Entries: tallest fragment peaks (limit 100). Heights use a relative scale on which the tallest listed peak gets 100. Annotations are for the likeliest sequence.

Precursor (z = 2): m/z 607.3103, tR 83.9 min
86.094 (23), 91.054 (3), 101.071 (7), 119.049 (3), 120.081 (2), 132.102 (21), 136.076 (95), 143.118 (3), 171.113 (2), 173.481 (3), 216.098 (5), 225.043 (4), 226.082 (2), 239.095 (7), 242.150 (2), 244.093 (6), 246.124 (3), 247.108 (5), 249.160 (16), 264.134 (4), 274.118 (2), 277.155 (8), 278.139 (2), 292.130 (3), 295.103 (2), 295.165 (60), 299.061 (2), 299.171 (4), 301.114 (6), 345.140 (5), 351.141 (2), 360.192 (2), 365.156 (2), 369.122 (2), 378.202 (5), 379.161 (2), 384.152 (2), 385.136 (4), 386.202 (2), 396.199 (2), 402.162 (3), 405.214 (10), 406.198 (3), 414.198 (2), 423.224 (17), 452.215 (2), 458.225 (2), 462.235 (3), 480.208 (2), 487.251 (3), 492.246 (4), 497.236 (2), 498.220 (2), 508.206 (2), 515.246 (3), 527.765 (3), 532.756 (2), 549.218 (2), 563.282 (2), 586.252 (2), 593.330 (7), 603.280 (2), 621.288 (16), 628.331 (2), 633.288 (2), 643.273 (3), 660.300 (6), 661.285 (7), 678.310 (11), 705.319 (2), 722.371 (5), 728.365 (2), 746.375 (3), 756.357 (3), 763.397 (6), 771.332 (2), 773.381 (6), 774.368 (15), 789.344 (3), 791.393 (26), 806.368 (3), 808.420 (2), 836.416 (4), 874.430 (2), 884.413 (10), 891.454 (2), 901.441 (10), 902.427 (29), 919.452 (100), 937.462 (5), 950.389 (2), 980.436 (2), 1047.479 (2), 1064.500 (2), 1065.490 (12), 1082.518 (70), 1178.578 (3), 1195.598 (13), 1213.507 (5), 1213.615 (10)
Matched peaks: 101.071: immonium Q; 132.102: y1; 136.076: immonium Y; 143.118: internal GI-CO; 171.113: internal GI; 216.098: internal TN; 226.082: internal NE-H2O; 242.150: internal IQ; 244.093: internal NE; 249.160: a2; 264.134: internal QY-CO; 277.155: b2; 292.130: internal QY; 295.165: y2; 299.171: internal GIQ; 301.114: internal NEG; 345.140: internal TNE; 360.192: b3-H2O; 378.202: b3; 402.162: internal TNEG; 405.214: y3-H2O; 406.198: y3-NH3; 414.198: internal NEGI; 423.224: y3; 458.225: internal LTNE; 462.235: internal GIQY; 492.246: b4; 593.330: y5; 603.280: b5-H2O; 621.288: b5; 660.300: b6-H2O; 661.285: b6-NH3; 678.310: b6; 722.371: y6; 763.397: a7; 773.381: b7-H2O; 774.368: b7-NH3; 791.393: b7; 836.416: y7; 891.454: a8; 901.441: b8-H2O; 902.427: b8-NH3; 919.452: b8; 937.462: y8; 1064.500: b9-H2O; 1065.490: b9-NH3; 1082.518: b9; 1213.615: precursor
Rank 1: YLTNEGIQYL, 99%
Mods: none; Calculated monoisotopic mass: 1212.6027 Da; Error: +2.8 ppm; Intensity explained: 79%; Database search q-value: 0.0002; Protein match: Small ribosomal subunit protein eS10 (RPS10, P46783); Protein's organism: Homo sapiens; Observed mass: 1212.606 Da

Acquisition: The sample was taken from Homo sapiens. Conditions of this sample: run type: fraction series; strain: SK-N-MC expressing HLA-A*02:01; material: cells; health: Ewing sarcoma; treatment: untreated; extract: HLA class I peptides (bb7.2 immunoprecipitation); fraction: 4. Measurement was carried out with no protease digestion. Instrument for these spectra: Orbitrap Fusion.